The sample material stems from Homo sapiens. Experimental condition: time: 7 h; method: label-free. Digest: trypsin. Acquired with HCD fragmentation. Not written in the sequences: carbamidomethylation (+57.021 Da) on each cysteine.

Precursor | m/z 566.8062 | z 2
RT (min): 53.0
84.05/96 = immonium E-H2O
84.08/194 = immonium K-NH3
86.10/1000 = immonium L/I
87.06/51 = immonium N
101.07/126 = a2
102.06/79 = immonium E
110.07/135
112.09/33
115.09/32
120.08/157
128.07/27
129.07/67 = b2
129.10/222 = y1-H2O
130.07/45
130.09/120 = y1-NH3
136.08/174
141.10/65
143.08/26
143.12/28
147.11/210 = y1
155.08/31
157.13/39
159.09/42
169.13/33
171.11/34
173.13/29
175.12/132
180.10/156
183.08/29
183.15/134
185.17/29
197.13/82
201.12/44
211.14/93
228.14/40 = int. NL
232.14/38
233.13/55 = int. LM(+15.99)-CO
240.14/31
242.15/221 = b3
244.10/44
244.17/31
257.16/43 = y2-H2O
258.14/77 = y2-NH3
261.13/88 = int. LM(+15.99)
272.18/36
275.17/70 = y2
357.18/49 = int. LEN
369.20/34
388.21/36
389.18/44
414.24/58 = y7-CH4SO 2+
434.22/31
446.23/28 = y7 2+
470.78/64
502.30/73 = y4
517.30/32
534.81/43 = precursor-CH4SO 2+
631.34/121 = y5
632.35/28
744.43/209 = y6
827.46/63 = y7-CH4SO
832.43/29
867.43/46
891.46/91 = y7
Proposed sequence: GALM(+15.99)LENLQK
How sure: firm
Elemental formula: C48H85N13O16S
Calculated mass: 1131.5958 Da
Matched intensity: 62%
Bonds covered: 7 of 9
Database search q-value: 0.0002
Protein match: Apoptotic chromatin condensation inducer in the nucleus (ACIN1, Q9UKV3)
Protein's organism: Homo sapiens